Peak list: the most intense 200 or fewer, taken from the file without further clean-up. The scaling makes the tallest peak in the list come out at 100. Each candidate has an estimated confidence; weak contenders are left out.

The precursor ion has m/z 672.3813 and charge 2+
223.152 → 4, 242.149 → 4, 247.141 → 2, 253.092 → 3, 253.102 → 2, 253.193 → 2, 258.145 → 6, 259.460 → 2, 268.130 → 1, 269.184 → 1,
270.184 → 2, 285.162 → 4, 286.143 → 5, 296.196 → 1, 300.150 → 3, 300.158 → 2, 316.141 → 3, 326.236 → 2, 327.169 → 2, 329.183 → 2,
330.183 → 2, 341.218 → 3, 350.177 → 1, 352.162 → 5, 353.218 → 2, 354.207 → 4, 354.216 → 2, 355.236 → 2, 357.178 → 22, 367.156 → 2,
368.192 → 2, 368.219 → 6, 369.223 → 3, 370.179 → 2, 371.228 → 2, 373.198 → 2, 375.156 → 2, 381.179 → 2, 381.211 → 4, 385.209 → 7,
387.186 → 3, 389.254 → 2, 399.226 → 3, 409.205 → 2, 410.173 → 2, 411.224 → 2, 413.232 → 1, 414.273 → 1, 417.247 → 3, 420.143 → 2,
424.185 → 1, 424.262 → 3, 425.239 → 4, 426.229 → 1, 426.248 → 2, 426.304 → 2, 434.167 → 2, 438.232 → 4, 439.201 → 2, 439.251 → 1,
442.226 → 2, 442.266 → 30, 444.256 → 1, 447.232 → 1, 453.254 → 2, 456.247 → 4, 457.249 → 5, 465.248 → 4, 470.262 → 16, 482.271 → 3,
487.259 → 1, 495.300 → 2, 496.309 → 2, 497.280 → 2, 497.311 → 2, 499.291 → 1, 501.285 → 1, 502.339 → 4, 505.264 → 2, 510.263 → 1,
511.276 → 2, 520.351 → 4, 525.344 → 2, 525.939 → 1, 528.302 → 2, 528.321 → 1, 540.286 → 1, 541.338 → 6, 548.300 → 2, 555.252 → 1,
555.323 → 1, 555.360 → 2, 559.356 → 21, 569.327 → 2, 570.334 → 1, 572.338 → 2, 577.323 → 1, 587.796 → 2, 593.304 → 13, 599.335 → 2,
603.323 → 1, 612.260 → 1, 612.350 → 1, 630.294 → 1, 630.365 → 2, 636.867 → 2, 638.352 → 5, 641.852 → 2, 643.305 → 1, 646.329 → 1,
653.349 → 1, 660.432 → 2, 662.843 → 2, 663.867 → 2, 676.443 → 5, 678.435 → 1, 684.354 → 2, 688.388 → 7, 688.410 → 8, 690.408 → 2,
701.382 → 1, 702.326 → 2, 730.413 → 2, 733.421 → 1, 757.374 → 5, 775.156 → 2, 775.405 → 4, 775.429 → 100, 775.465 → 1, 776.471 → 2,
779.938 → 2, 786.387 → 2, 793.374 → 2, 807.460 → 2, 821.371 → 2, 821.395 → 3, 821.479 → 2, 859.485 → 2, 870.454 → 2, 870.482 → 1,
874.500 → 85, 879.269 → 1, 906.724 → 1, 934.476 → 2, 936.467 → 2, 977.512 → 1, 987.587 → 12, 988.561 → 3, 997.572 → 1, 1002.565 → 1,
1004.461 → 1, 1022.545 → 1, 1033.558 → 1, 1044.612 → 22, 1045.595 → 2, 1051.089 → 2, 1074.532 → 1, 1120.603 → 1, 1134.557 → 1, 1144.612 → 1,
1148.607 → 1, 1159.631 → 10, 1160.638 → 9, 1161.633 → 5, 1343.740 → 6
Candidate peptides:
#1 ALDGLVSEGLLTR	99%
Mods: none; Formula: C58H102N16O20; Precursor mass error: +1.8 ppm; Bond coverage: 10 of 12; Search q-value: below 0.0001; Protein: GntR-family transcriptional regulator (CCNA_00454, A0A0H3C5X5)
Assignments: 775.429 [y7] | 874.500 [y8] | 442.266 [a5] | 1044.612 [y10] | 357.178 [b4] | 559.356 [y5] | 470.262 [b5] | 987.587 [y9] | 1159.631 [y11] | 1160.638 [y11 M+1] | 385.209 [DGLV internal] | 688.388 [y6] | 541.338 [y5-H2O] | 1161.633 [y11 M+2] | 638.352 [b7-H2O] | 502.339 [y4] | 387.186 [SEGL internal] | 399.226 [LDGL internal] | 569.327 [b6] | 329.183 [a4] | 300.158 [b3] | 663.867 [prec-NH3(2+)] | 389.254 [y3] | 636.867 [y12(2+)] | 570.334 [b6 M+1]

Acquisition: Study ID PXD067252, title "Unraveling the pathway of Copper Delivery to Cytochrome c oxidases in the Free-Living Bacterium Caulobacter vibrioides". Biological source: Caulobacter vibrioides NA1000. Experimental condition: strain: NA1000; material: whole cells. Digestion enzyme: trypsin. Mass spectrometer used: timsTOF Pro.